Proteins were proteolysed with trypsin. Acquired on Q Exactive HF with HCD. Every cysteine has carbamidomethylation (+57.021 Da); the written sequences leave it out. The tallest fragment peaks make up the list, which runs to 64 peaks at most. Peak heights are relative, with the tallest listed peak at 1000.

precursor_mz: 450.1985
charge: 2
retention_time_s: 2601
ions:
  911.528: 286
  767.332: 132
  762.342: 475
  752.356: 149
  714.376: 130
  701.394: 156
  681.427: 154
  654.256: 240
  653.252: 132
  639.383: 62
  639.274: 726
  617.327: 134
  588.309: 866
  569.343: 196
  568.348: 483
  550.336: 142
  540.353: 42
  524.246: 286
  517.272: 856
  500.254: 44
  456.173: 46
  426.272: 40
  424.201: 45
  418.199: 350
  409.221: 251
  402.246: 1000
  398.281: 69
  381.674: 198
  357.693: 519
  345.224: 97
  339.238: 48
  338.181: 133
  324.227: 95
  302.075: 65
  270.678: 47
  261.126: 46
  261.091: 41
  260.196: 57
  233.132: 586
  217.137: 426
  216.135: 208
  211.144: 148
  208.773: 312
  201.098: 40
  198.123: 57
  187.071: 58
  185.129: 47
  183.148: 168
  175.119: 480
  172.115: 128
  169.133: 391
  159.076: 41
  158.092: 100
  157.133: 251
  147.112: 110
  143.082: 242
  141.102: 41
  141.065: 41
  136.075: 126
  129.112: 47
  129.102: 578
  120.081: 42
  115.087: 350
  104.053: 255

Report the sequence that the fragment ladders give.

The precursor has m/z 450.1985 and charge 2+, which gives a neutral mass of 898.382 Da.

From a start of water plus a proton (19.018), the y ions read from the C-terminal end:
y1 175.119: +156.101 = R
y2 338.181: +163.062 = Y
y3 409.221: +71.040 = A
y4 524.246: +115.025 = D
y5 639.274: +115.028 = D
y6 752.356: +113.082 = L/I
From: last y ion; to: whole peptide (MH+); difference: 147.03 = M(+15.99)

The peptide comes out as M(+15.99)LDDAYR, calculated mass 898.385 Da. Note that the steps do not separate L from I.

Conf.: high
Peak assignments:
y1 175.119
y2 338.181
y3 409.221
y4 524.246
y5 639.274
y6 752.356
b2 261.126
y1-17 158.092
a2 233.132
precursor-64^2 418.199
imm. M 104.053
imm. R 129.112
imm. Y 136.075